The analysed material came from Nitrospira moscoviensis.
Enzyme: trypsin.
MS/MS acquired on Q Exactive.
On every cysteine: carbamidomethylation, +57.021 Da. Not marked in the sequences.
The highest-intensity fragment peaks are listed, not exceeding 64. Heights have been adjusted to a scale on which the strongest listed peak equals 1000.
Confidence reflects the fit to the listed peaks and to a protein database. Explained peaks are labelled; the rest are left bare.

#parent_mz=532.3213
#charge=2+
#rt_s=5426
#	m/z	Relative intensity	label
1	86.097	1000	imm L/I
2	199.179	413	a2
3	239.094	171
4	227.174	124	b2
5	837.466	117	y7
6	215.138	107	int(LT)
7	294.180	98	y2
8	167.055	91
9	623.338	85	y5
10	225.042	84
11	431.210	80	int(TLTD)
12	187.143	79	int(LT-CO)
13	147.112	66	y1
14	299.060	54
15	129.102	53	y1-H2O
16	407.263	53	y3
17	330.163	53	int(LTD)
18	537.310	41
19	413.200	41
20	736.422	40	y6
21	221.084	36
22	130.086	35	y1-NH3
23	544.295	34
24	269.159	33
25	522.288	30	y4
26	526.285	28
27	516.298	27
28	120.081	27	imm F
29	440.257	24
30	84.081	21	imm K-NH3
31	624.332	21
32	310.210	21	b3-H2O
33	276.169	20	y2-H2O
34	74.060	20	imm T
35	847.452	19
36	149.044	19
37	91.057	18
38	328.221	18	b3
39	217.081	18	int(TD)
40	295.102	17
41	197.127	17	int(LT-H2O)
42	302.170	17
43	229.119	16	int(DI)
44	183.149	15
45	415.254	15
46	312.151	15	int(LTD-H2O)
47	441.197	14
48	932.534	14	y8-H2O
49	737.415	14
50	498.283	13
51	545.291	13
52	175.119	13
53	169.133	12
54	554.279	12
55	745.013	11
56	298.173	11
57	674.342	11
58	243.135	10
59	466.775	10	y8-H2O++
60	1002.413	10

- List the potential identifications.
  LLTLTDIFK 99%

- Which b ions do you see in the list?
  b2 and b3.